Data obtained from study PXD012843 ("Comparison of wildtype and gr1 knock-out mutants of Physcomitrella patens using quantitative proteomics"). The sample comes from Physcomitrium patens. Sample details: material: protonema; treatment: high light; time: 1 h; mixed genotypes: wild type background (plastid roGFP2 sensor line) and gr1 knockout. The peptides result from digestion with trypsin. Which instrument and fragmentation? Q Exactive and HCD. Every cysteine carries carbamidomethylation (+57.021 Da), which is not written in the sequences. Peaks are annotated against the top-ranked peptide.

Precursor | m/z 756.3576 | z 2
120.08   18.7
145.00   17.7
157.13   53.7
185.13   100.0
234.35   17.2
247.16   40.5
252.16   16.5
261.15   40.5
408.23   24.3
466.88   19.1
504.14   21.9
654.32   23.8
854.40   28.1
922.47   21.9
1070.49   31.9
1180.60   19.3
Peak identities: 261.15 = y2, 408.23 = y3, 654.32 = y5, 854.40 = y7, 1070.49 = y9, 185.13 = b2, 157.13 = a2, 120.08 = imm. F
Candidate sequences: {"LAAGESEAEM[Oxidation]VFNK": "highly likely, 90%"}
Mods: oxidation on M10
Chemical formula: C64H102N16O24S
Precursor error: +2.2 ppm
Bond coverage: 6 of 13
Protein match: Alpha-mannosidase (LOC112277393, A0A2K1IEX5)
Precursor neutral mass: 1510.701 Da
Stretches of unproven order: L1-A2, A3-E5, S6-E7, A8-E9, M10-V11, N13-K14